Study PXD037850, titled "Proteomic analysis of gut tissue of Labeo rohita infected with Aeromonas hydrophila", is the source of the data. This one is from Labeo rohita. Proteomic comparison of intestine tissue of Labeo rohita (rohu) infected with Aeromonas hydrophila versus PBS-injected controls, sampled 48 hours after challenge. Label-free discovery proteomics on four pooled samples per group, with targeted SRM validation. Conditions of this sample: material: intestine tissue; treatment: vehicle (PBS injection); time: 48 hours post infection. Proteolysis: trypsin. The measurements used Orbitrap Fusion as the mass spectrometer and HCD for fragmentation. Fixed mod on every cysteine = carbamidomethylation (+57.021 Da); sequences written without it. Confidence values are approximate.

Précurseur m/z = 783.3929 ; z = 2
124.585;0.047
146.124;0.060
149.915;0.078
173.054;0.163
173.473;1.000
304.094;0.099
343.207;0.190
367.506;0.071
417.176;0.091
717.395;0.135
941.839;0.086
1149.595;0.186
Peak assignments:
343.207,y3
717.395,y6
1149.595,y10
173.054,b1
304.094,b2
417.176,b3
Matches:
- (carb)-EMLGDFLFNIPAR	low
Observed mass: 1564.771 Da